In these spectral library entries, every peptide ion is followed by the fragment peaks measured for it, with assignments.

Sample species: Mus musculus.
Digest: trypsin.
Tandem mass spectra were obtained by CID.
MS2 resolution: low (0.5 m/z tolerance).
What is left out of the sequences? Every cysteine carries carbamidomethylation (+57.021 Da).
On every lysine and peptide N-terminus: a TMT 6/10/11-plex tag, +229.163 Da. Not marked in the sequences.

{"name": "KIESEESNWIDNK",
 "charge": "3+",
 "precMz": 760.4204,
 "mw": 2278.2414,
 "moz": [281.08,376.27,389.20,415.25,473.34,490.39,503.33,504.31,505.15,522.30,523.43,553.64,573.55,586.49,587.76,588.52,605.39,610.38,631.38,674.82,679.45,680.28,688.35,689.38,703.59,707.12,707.99,716.51,718.49,724.36,727.53,728.48,729.41,730.40,732.68,733.70,738.39,739.03,740.04,742.47,743.43,744.71,745.64,748.85,751.70,754.69,767.44,781.56,811.84,817.48,829.37,838.05,886.96,895.53,904.66,952.76,1018.66,1025.71,1061.76,1062.76,1105.61,1131.70,1345.72,1375.79],
 "int": [8,10,8,14,14,30,7,9,7,8,13,23,13,6,28,7,41,12,13,26,12,6,59,9,23,9,12,12,35,16,12,26,6,7,8,11,16,44,11,100,14,11,12,22,49,17,13,41,9,9,8,32,10,54,25,17,7,7,19,16,9,13,6,8],
 "assignment": ["","y1","","b3²⁺","y2-NH3","y2","","","","","b5²⁺","y7²⁺","","","b6²⁺","","y3","","b7²⁺","","b8-H2O²⁺","","b8²⁺","","","","","","y4","","","","","","","","","","","","","","","","","p-H2O³⁺","","b9²⁺","","","","b10²⁺","","b11²⁺","y5","b12²⁺","y6","","","","y7","","y9-H2O","b8"]}
Assignment confidence: confident, 99%